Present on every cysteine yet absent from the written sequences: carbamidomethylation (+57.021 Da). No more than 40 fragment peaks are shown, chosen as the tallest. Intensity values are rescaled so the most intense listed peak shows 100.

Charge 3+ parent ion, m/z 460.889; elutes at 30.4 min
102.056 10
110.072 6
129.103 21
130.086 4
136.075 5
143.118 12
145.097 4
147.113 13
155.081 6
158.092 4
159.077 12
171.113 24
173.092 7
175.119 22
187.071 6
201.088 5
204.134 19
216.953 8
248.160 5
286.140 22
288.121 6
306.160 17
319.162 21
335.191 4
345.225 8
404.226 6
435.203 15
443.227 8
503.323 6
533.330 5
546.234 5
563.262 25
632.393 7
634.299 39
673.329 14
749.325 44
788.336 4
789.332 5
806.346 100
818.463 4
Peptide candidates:
* EAEGLAHPGDTGAR [90%]
Modifications: none; Protein match: APC membrane recruitment protein 2 (AMER2, Q8N7J2); Protein's organism: Homo sapiens
Identified fragments:
102.056 10 a1+
110.072 6 immonium H
129.103 21 unknown
130.086 4 unknown
136.075 5 unknown
143.118 12 unknown
145.097 4 unknown
147.113 13 unknown
155.081 6 unknown
158.092 4 y1-NH3+
159.077 12 unknown
171.113 24 unknown
173.092 7 a2+
175.119 22 y1+
187.071 6 unknown
201.088 5 b2+
204.134 19 unknown
216.953 8 unknown
248.160 5 unknown
286.140 22 unknown
288.121 6 unknown
306.160 17 unknown
319.162 21 unknown
335.191 4 unknown
345.225 8 unknown
404.226 6 y4+
435.203 15 unknown
443.227 8 unknown
503.323 6 unknown
533.330 5 unknown
546.234 5 unknown
563.262 25 unknown
632.393 7 unknown
634.299 39 unknown
673.329 14 y7+
749.325 44 unknown
788.336 4 unknown
789.332 5 unknown
806.346 100 unknown
818.463 4 unknown
Apparently also in the isolation window: LGDAQEMR (2+), giving b2+ 171.113, b3+ 286.140, y2+ 306.160, y3+ 435.203, y4+ 563.262, y5+ 634.299, y6+ 749.325, y7+ 806.346

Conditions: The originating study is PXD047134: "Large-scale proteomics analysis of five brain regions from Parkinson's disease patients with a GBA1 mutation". The sample is from Homo sapiens. Recorded for this sample: material: brain tissue; clinical group: idiopathic Parkinson's disease. The enzyme used for digestion was trypsin. Which instrument and fragmentation? Q Exactive HF and HCD.